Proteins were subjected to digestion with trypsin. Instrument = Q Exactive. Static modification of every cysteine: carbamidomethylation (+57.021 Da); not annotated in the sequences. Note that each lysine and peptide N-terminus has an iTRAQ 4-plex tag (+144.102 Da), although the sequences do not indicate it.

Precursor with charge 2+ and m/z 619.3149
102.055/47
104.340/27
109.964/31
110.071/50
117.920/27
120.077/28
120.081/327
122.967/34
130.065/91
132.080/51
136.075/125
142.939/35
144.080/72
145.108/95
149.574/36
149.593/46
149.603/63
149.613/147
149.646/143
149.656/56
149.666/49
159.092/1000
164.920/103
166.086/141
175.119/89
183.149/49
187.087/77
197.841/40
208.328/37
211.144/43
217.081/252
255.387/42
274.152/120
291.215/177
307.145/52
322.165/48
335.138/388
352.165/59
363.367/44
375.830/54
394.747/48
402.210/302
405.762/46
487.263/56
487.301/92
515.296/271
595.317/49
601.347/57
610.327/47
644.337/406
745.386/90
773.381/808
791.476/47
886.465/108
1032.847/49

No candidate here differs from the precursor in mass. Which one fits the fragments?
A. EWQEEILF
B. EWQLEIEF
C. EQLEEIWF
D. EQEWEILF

EQLEEIWF, listed as C.

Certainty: 99%
Fragment annotation: 159.092 W immonium; 773.381 b5; 644.337 b4; 120.081 F immonium; 402.210 b2; 515.296 b3; 166.086 y1; 274.152 b1; 886.465 b6; 145.108 cleaved tag; 487.301 a3; 745.386 a5; 352.165 y2; 102.055 E immonium